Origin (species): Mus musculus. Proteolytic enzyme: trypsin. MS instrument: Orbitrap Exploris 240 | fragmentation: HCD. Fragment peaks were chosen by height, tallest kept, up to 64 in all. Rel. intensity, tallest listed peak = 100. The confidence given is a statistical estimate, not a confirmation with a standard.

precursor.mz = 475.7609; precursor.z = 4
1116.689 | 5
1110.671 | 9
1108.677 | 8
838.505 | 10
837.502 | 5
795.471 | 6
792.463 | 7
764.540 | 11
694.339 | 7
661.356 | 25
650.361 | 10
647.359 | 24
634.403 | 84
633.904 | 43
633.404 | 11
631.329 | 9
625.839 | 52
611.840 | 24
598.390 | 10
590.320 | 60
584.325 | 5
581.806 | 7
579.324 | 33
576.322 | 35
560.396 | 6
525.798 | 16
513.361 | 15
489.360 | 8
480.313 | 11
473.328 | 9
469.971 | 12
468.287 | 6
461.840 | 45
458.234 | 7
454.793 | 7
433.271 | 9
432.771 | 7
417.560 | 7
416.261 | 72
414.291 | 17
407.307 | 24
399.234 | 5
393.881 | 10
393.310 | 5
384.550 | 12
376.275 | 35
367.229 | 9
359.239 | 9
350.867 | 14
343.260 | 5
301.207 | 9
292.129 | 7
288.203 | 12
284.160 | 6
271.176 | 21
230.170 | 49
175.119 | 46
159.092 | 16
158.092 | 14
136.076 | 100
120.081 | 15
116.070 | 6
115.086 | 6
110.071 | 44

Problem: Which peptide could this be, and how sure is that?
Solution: [+229.1629]-ALVHERDEAAYGALR
Certainty: firm, 99%

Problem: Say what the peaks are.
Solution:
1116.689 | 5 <unknown>
1110.671 | 9 <unknown>
1108.677 | 8 <unknown>
838.505 | 10 <unknown>
837.502 | 5 <unknown>
795.471 | 6 <unknown>
792.463 | 7 <unknown>
764.540 | 11 <unknown>
694.339 | 7 <y12²⁺>
661.356 | 25 <b10²⁺>
650.361 | 10 <y6>
647.359 | 24 <unknown>
634.403 | 84 <unknown>
633.904 | 43 <unknown>
633.404 | 11 <unknown>
631.329 | 9 <unknown>
625.839 | 52 <b9²⁺>
611.840 | 24 <unknown>
598.390 | 10 <unknown>
590.320 | 60 <b8²⁺>
584.325 | 5 <unknown>
581.806 | 7 <b8-NH3²⁺>
579.324 | 33 <y5>
576.322 | 35 <unknown>
560.396 | 6 <unknown>
525.798 | 16 <b7²⁺>
513.361 | 15 <b3>
489.360 | 8 <unknown>
480.313 | 11 <unknown>
473.328 | 9 <unknown>
469.971 | 12 <unknown>
468.287 | 6 <b6²⁺>
461.840 | 45 <unknown>
458.234 | 7 <unknown>
454.793 | 7 <unknown>
433.271 | 9 <unknown>
432.771 | 7 <unknown>
417.560 | 7 <b9³⁺>
416.261 | 72 <y4>
414.291 | 17 <b2>
407.307 | 24 <unknown>
399.234 | 5 <y4-NH3>
393.881 | 10 <b8³⁺>
393.310 | 5 <unknown>
384.550 | 12 <unknown>
376.275 | 35 <unknown>
367.229 | 9 <unknown>
359.239 | 9 <y3>
350.867 | 14 <b7³⁺>
343.260 | 5 <unknown>
301.207 | 9 <b1>
292.129 | 7 <int(AYG)>
288.203 | 12 <y2>
284.160 | 6 <unknown>
271.176 | 21 <y2-NH3>
230.170 | 49 <whole tag>
175.119 | 46 <y1>
159.092 | 16 <unknown>
158.092 | 14 <y1-NH3>
136.076 | 100 <imm. Y>
120.081 | 15 <unknown>
116.070 | 6 <unknown>
115.086 | 6 <unknown>
110.071 | 44 <imm. H>

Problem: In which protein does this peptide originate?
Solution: Proteasome activator complex subunit 2 (Psme2, P97372), residues 189 to 203.

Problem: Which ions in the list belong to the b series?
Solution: b1, b2, b3, b6, b7, b8, b9 and b10.